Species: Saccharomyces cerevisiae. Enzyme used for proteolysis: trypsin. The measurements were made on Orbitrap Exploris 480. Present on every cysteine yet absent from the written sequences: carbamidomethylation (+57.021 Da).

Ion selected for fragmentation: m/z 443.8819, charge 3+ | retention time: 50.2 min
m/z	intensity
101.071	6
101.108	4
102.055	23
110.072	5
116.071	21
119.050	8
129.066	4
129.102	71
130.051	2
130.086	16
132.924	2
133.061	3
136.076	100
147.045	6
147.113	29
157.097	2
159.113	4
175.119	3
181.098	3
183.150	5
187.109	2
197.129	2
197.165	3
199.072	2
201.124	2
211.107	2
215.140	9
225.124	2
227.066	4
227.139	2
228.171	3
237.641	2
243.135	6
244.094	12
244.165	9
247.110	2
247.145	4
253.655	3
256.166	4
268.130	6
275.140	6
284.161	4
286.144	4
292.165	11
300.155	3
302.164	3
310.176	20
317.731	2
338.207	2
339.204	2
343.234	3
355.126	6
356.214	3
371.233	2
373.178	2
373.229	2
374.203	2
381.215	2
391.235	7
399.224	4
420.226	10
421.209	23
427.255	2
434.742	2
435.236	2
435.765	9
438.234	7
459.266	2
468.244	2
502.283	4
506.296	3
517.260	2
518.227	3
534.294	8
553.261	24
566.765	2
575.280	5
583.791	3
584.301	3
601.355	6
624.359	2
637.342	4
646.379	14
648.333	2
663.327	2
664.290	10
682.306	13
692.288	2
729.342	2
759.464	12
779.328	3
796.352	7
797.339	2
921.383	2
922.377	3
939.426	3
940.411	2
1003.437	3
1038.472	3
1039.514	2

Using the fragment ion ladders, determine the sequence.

Taking the precursor at m/z 443.8819 with its charge of 3+, we get a neutral mass of 1328.624 Da.

y ladder, starting at 19.018 for water plus a proton, read from the C-terminus:
y1 147.113: +128.095 = K
y2 310.176: +163.063 = Y
y3 438.234: +128.058 = Q
y4 553.261: +115.027 = D
y5 682.306: +129.045 = E
y6 796.352: +114.046 = N
y8 1038.472: +242.120 = possibly E + L/I, or K + N, or N + Q (order not shown)
MH+ - last y ion: 291.16 = possibly K + Y (order not shown)

In the b series, reading runs from the N-terminus and begins at a proton (1.007):
b2 292.165: +291.158 = possibly K + Y (order not shown)
b3 391.235: +99.070 = V
b4 534.294: +143.059 = E(+14.02)
b5 648.333: +114.039 = N

So far the sequence reads [gap 291.158]VE(+14.02)NEDQYK, with masses in place of the unread parts.

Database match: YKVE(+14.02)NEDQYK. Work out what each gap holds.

YK accounts for the 291.158 gap (calc. 291.158).
The peptide's calculated mass is 1328.625 Da.

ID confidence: 90%
Matched peaks: Y immonium (136.076); y1-H2O (129.102); y1 (147.113); y4 (553.261); E immonium (102.055); y3-NH3 (421.209); y2 (310.176); y1-NH3 (130.086); y5 (682.306); int. NE (244.094); b2 (292.165); y5-H2O (664.290); y3-H2O (420.226); int. VE(+14.02)-CO (215.140); b4 (534.294); y6 (796.352); y3 (438.234); b3 (391.235); b2-NH3 (275.140); Q immonium (101.071); int. VE(+14.02) (243.135); y4-H2O²⁺ (268.130); y9-NH3²⁺ (575.280); K immonium (101.108); int. KV (228.171); b8-NH3 (1003.437); y8 (1038.472); y6-NH3 (779.328); y9²⁺ (583.791); y7-NH3 (922.377); a4 (506.296); b3-NH3 (374.203); b3-H2O (373.229); b5 (648.333); b4-NH3 (517.260); y7-H2O (921.383); int. VE(+14.02)-H2O (225.124); y3-NH3²⁺ (211.107)